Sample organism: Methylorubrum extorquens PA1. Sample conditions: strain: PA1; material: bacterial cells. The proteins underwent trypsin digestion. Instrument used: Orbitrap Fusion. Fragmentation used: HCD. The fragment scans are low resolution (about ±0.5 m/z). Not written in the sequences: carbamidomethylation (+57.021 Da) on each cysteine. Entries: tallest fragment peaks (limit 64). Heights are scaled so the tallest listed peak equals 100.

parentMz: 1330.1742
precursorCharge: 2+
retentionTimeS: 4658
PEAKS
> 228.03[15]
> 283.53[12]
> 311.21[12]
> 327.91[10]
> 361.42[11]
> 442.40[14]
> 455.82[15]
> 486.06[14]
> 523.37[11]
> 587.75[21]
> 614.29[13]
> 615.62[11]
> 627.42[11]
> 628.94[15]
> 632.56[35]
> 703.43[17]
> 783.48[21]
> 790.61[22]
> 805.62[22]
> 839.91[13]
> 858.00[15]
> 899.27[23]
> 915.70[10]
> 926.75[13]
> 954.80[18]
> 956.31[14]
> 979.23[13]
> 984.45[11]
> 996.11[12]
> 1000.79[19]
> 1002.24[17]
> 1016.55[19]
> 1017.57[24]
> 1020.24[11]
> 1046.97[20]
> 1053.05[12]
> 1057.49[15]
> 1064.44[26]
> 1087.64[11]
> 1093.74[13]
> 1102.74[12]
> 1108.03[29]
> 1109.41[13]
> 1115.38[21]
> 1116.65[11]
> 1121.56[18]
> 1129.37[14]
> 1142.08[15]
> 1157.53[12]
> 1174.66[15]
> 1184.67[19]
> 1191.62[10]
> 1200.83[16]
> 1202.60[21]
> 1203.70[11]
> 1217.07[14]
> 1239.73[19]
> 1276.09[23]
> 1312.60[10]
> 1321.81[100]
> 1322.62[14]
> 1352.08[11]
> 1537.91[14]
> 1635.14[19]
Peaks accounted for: 228.03: b2, 627.42: b6, 632.56: y6, 703.43: y7, 783.48: b8, 1116.65: y21 2+, 1157.53: b11-NH3, 1174.66: b11, 1184.67: y11-H2O, 1202.60: y11, 1203.70: y11 M+1
Top hit: NLAEQAGVDFESPVRETIAPFGSPK [probable]
Monoisotopic mass: 2658.3289 Da
Intensity explained: 17%
Bonds covered: 8 of 24
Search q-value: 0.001
Protein match: Pseudouridine synthase (KEC54_21785, A0AAX3WC06)
Residues: 256-280
Species: Methylorubrum extorquens